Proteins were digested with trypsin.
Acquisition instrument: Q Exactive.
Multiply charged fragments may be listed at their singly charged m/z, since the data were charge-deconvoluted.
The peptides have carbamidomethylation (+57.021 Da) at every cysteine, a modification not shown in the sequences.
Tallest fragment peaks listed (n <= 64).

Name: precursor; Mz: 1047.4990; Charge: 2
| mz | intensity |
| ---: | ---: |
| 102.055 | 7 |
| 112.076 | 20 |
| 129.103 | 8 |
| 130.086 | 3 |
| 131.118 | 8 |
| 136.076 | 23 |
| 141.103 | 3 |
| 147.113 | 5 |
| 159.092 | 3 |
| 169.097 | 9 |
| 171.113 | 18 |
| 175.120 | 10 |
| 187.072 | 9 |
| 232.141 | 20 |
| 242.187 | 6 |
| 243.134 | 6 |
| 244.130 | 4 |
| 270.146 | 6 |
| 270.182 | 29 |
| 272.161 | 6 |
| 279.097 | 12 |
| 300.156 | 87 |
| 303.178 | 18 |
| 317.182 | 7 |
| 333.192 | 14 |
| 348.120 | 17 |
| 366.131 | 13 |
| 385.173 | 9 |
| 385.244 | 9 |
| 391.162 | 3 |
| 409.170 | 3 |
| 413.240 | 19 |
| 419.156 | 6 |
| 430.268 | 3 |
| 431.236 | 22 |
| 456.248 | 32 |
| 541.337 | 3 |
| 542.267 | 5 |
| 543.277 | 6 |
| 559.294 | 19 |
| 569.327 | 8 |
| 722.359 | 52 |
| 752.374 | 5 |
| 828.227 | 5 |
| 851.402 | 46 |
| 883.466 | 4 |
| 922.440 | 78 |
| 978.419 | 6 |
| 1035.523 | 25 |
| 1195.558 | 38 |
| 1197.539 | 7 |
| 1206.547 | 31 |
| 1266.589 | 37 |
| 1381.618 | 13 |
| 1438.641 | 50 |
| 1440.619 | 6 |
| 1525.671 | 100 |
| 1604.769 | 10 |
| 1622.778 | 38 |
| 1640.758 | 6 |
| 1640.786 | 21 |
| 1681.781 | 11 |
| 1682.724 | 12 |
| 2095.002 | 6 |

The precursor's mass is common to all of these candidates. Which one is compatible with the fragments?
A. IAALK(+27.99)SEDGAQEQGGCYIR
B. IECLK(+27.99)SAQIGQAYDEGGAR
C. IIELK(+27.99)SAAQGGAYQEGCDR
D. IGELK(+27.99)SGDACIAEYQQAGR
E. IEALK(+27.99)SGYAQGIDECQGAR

D (IGELK(+27.99)SGDACIAEYQQAGR). Per candidate, the matched b and y ions number 1 for A, 3 for B, 1 for C, 18 for D and 5 for E.

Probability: 90%
Fragment ions:
175.120 y1
232.141 y2
303.178 y3
431.236 y4
559.294 y5
722.359 y6
851.402 y7
922.440 y8
1035.523 y9
1195.558 y10
1266.589 y11
1381.618 y12
1438.641 y13
1525.671 y14
171.113 b2
300.156 b3
413.240 b4
569.327 b5
542.267 y5-NH3
272.161 a3
385.244 a4
541.337 a5
187.072 internal-GE
242.187 internal-LK(+27.99)-CO
243.134 internal-EL
244.130 internal-K(+27.99)S
270.182 internal-LK(+27.99)
456.248 internal-GELK(+27.99)
102.055 immonium E
136.076 immonium Y